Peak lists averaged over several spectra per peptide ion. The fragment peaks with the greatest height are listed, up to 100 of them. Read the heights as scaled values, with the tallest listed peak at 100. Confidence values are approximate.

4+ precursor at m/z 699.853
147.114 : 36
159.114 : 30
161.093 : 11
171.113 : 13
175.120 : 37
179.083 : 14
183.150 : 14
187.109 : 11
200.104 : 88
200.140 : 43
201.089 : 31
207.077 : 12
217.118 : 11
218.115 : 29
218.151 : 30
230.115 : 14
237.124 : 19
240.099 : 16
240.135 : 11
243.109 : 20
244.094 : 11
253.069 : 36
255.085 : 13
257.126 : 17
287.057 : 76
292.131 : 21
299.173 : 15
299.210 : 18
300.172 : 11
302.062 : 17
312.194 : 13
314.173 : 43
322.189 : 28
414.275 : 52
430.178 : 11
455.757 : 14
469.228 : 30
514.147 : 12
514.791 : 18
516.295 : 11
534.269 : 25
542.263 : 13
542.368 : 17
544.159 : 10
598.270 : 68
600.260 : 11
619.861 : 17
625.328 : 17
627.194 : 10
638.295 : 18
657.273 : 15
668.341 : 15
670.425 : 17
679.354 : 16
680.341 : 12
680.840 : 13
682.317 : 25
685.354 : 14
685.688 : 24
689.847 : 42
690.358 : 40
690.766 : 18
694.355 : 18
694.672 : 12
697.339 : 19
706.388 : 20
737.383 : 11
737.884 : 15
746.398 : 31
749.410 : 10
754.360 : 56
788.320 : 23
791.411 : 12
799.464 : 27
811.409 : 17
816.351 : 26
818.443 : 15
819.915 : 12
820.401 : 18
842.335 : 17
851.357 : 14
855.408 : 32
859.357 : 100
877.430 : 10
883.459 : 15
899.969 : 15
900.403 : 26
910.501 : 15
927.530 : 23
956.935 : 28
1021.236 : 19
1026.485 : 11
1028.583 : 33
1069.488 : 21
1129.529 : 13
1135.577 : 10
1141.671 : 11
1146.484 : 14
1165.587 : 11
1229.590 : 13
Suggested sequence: QPVM[+15.9949]DRYQQHGMAPLTQEQKPVAK, probability 0.75; alternatively QPVMDRYQQHGM[+15.9949]APLTQEQKPVAK, probability 0.25
Taxon: Escherichia coli
Ion assignments, taking the likeliest candidate: {"414.28": "y4", "200.14": "y2-H2O", "147.11": "y1", "1028.58": "y9", "159.11": "y3 2+", "218.15": "y2", "799.46": "y7", "685.69": "y18 3+ isotope", "927.53": "y8", "514.79": "y9 2+", "299.21": "y3-H2O", "542.37": "y5", "619.86": "y11 2+", "670.43": "y6", "679.35": "b6-CH4SO", "910.50": "y8-NH3", "685.35": "y18 3+", "455.76": "y8-NH3 2+", "1141.67": "y10", "737.38": "y19 3+", "749.41": "y14 2+"}

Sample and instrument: Sample organism: Escherichia coli. Fragmented by HCD.